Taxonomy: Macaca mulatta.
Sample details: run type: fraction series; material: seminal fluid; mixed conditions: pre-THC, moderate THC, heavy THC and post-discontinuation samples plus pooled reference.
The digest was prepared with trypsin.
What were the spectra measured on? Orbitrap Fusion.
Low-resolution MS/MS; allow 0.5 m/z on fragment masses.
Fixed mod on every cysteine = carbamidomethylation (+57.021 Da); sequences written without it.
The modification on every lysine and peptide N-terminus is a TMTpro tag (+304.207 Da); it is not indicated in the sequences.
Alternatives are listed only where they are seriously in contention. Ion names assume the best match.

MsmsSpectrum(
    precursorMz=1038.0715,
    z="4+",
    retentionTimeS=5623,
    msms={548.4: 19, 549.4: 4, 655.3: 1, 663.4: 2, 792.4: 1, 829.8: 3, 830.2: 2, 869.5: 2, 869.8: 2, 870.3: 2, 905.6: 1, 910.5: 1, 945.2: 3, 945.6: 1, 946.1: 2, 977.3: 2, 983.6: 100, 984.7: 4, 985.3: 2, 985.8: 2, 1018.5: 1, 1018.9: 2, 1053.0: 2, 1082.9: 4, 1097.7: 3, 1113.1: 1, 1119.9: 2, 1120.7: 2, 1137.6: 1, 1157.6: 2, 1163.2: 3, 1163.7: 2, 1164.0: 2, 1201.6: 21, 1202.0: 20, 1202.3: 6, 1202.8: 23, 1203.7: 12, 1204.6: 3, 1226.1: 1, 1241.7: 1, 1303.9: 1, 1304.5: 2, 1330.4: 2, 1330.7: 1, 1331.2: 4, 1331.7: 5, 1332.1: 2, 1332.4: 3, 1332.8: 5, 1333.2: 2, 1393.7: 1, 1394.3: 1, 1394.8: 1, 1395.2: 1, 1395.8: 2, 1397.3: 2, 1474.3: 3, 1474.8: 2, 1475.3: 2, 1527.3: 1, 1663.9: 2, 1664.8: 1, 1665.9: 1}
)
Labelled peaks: 548.4: y2 +PK | 1202.8: y8 | 1097.7: b8 | 1474.3: b22(2+) | 983.6: b22(3+) | 1163.2: b27(3+) | 1201.6: b28(3+) +D | 549.4: y2 13C | 1203.7: y8 13C
Putative peptide: GITVTAYSPLGSPDRPWAKPEDPSLLEDPK [0.90]
Chemical formula: C170[13C]21H301N39[15N]6O56 | Monoisotopic mass: 4148.2615 Da | Matched intensity: 59% | Bond coverage: 4 of 29